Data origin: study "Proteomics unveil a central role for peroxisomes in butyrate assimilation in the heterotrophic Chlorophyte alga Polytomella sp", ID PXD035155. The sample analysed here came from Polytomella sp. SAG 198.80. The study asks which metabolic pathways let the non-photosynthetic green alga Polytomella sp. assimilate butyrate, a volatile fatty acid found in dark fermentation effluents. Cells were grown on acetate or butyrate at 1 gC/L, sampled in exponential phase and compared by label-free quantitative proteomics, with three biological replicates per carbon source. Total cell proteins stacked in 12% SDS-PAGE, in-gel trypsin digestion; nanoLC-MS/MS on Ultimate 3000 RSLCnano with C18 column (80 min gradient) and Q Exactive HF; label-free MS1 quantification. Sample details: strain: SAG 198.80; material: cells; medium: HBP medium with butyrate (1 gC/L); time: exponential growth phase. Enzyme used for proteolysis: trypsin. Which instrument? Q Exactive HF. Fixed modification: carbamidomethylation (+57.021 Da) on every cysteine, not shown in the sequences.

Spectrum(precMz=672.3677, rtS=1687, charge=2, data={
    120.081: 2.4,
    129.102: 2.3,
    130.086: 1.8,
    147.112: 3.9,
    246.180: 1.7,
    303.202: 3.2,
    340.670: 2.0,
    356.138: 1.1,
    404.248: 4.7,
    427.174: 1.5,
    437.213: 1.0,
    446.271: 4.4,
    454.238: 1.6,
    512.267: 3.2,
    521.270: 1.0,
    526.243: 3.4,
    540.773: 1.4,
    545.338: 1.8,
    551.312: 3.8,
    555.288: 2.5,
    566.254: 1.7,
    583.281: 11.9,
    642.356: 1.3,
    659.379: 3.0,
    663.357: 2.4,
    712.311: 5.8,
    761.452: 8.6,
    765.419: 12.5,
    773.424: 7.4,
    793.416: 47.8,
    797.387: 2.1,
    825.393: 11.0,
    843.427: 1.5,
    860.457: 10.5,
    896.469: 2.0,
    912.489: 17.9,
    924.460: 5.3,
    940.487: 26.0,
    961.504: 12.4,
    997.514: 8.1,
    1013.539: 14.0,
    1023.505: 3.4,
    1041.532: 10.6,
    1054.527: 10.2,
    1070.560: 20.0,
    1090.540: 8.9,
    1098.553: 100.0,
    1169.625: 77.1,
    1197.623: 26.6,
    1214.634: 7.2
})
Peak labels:
b10 1098.553
a11 1169.625
b7 793.416
b11 1197.623
b8 940.487
a10 1070.560
a8 912.489
a9 1013.539
a7 765.419
b5 583.281
b9 1041.532
y7 761.452
y4 404.248
y1 147.112
y5 551.312
b9-H2O(2+) 512.267
y3 303.202
a5 555.288
prec-H2O(2+) 663.357
immonium F 120.081
y1-H2O 129.102
b6(2+) 340.670
y1-NH3 130.086
b5-NH3 566.254
y2 246.180
b4 454.238
b10-H2O(2+) 540.773
b4-NH3 437.213
b9(2+) 521.270
Rank 1: (pyro)-QSVREPLFTGVK [99%]
Precursor mass error: -2.7 ppm | Explained intensity: 79% | Bonds covered: 8 of 11 | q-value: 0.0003 | Protein match: ATP synthase subunit alpha (PPAR00522_LOCUS16928, A0A7S0V9Y1) | Residues: 196-207 | Neutral mass: 1342.721 Da | Stretches of unproven order: Q1-R4
Probably co-isolated: MSHAVEGLVETSNNVASLR, 3+, precursor 672.00. Ions: b3 356.138, b4 427.174, y4 446.271, b5 526.243, y5 545.338, y6 659.379, y7 773.424, b8 825.393, y8 860.457, b9 924.460, y9 961.504, y10 1090.540